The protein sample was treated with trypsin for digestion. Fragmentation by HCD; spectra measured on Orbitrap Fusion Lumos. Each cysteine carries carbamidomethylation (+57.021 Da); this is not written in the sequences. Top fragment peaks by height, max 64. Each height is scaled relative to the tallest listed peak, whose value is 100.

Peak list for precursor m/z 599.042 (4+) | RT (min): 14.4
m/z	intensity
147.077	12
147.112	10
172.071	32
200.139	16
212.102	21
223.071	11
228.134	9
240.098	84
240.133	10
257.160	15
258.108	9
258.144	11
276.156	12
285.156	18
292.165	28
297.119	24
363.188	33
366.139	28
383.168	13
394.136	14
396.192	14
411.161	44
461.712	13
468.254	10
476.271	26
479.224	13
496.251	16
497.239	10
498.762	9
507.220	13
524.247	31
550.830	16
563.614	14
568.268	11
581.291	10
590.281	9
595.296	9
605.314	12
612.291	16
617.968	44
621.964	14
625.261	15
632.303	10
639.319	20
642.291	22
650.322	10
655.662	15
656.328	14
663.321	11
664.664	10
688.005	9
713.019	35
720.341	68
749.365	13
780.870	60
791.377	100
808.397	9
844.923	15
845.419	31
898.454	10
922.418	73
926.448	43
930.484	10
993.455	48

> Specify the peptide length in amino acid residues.
20 residues.

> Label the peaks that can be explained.
m/z 147.112: y1+
m/z 172.071: internal GN
m/z 200.139: internal NI-CO
m/z 212.102: internal PN
m/z 228.134: internal NI
m/z 240.098: b2-H2O+
m/z 258.108: b2+
m/z 258.144: y2-H2O+
m/z 276.156: y2+
m/z 285.156: internal GNI
m/z 292.165: internal YK
m/z 297.119: b3-H2O+
m/z 363.188: y3+
m/z 396.192: y7++
m/z 411.161: b4-H2O+
m/z 461.712: y8++
m/z 476.271: y4+
m/z 524.247: b5-H2O+
m/z 563.614: y14+++
m/z 605.314: y5+
m/z 617.968: y15+++
m/z 639.319: internal PNNK(+114.04)A
m/z 655.662: y16+++
m/z 720.341: y6+
m/z 780.870: y13++
m/z 791.377: y7+
m/z 844.923: y14++
m/z 845.419: y14++ 13C
m/z 922.418: y8+
m/z 926.448: y15++
m/z 993.455: y9+

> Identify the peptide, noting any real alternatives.
EQGNIYKPNNK(+114.04)AMADELSEK
Match confidence: 0.90
Runners-up: EQGNIYK(+114.04)PNNKAMADELSEK, probability 0.10